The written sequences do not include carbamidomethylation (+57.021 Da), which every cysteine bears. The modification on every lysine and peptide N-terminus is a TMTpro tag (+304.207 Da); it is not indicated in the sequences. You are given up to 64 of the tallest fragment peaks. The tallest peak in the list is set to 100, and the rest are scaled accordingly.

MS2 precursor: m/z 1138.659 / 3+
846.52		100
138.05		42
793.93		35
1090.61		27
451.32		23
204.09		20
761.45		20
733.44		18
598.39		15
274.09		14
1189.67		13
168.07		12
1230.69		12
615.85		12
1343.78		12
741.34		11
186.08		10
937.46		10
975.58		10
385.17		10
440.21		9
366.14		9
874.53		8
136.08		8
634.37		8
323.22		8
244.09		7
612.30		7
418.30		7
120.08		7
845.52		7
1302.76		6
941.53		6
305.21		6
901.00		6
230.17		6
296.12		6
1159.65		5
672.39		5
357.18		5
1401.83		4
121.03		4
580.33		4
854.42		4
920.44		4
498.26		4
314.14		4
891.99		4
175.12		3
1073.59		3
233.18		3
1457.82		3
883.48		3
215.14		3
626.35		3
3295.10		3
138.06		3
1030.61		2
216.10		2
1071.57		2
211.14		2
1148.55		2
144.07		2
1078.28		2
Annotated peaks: {"y_1": 451.32, "y_2": 598.39, "y_3": 761.45, "y_4": 874.53, "y_5": 975.58, "y_6": 1090.61, "y_7": 1189.67, "y_8": 1302.76, "y_9": 1401.83, "b_1": 418.30, "b_3": 634.37, "b_4": 733.44, "b_5": 846.52, "b_7": 1030.61, "b_8": 1159.65, "b_9": 1230.69, "b_10": 1343.78, "b_11": 1457.82, "y_6-17": 1073.59, "int IP": 211.14, "int LT": 215.14, "int NE-28": 216.10, "int NE": 244.09, "int PSE-18": 296.12, "int PSE": 314.14, "int INE": 357.18, "int PSEA": 385.17, "int PSEAI": 498.26, "int PSEAIN": 612.30, "F immonium": 120.08, "Y immonium": 136.08, "tag ion": 305.21}
Candidate: ITDVIPSEAINELTVLVLVN[Deamidated]TIYFK [high]
Elemental formula: C147[13C]14H263N29[15N]4O46
Bonds covered: 18 of 24
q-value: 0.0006
Taxon: Homo sapiens
Precursor neutral mass: 3412.955 Da

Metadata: Taxon: Homo sapiens. The protease used was trypsin. Instrument: Orbitrap Exploris 480; fragmentation: HCD.